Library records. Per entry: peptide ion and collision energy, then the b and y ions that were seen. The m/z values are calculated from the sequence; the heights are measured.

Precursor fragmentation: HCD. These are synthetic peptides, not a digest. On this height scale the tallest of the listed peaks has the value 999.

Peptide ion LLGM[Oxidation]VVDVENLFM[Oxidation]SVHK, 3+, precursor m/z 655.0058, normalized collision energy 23
147.113 26 y(1)
227.175 237 b(2)
284.172 13 y(2)
284.197 10 b(3)
431.232 39 b(4)
470.272 9 y(4)
496.255 13 y(8)++
530.301 24 b(5)
560.776 9 y(9)++
610.311 32 y(10)++
617.308 179 y(5)
629.369 10 b(6)
667.824 53 y(11)++
717.358 124 y(12)++
744.396 10 b(7)
764.376 80 y(6)
766.893 124 y(13)++
840.410 62 y(14)++
843.464 10 b(8)
868.921 999 y(15)++
908.952 13 b(16)++
925.463 129 y(16)++
991.503 28 y(8)
1086.550 12 b(10)

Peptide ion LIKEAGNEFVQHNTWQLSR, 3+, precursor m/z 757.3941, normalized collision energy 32
175.119 184 y(1)
227.175 274 b(2)
262.151 191 y(2)
355.270 84 b(3)
375.235 139 y(3)
484.313 311 b(4)
503.294 166 y(4)
521.265 294 y(8)++
555.350 84 b(5)
585.294 63 y(9)++
612.372 21 b(6)
634.828 74 y(10)++
683.859 18 b(12)++
689.373 268 y(5)
708.363 153 y(11)++
772.884 74 y(12)++
790.421 427 y(6)
791.405 176 b(14)++
829.905 78 y(13)++
855.457 80 b(8)
858.416 510 y(14)++
893.935 791 y(15)++
904.464 765 y(7)
958.456 885 y(16)++
1002.525 52 b(9)
1005.016 49 b(17)++
1022.503 999 y(17)++
1041.522 659 y(8)
1079.045 28 y(18)++
1101.594 24 b(10)
1169.581 474 y(9)
1229.652 50 b(11)
1268.649 178 y(10)
1415.718 79 y(11)

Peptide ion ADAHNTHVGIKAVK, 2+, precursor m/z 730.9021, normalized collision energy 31
147.113 160 y(1)
187.071 29 b(2)
246.181 198 y(2)
317.218 306 y(3)
395.167 202 b(4)
445.313 184 y(4)
452.207 52 b(9)++
508.749 36 b(10)++
509.210 171 b(5)
533.822 39 y(10)++
572.797 171 b(11)++
602.352 355 y(11)++
608.315 640 b(12)++
610.258 149 b(6)
615.419 264 y(6)
637.870 999 y(12)++
657.849 599 b(13)++
695.383 53 y(13)++
714.487 117 y(7)
747.317 180 b(7)
846.385 225 b(8)
851.546 179 y(8)
903.407 50 b(9)
952.594 222 y(9)
1016.491 191 b(10)
1066.637 321 y(10)
1144.586 122 b(11)
1203.696 31 y(11)
1215.623 48 b(12)
1314.691 56 b(13)